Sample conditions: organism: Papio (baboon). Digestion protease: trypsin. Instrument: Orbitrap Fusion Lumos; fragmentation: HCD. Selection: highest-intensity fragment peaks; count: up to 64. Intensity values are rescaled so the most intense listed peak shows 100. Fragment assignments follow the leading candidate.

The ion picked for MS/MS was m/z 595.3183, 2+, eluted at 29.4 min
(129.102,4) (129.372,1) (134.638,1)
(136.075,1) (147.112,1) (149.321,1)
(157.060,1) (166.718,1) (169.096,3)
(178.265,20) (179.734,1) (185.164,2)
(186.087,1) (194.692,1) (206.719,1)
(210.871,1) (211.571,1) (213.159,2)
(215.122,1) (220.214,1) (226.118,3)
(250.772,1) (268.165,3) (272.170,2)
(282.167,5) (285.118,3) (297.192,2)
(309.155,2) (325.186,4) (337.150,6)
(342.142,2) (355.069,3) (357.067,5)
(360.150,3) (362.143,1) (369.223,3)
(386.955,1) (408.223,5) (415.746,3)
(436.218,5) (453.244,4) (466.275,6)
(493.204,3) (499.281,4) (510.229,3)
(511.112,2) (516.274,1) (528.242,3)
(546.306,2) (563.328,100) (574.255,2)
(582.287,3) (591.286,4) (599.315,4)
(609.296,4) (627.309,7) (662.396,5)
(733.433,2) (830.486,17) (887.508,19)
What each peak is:
mz,ion
157.060,b2-H2O
169.096,internal PA
186.087,internal QG
226.118,internal GPA
268.165,internal PAV
272.170,y2
285.118,b3-H2O
325.186,internal GPAV
342.142,b4-H2O
360.150,b4
369.223,y3
415.746,y8++
466.275,y4
510.229,b6-H2O
528.242,b6
546.306,y5-NH3
563.328,y5
599.315,a7
609.296,b7-H2O
627.309,b7
662.396,y6
733.433,y7
830.486,y8
887.508,y9
Match: SSQGPAVPPPPR
Reliability: very strong
Theoretical neutral mass: 1188.6251 Da
Error: -2.6 ppm
Backbone bonds with an ion: 8 of 11
From protein: Transmembrane protein 163 (TMEM163, A0A096NDI7)
Residues: 11-22
Precursor neutral mass: 1188.622 Da
Residues the ladder does not order: S1-Q3, P11-R12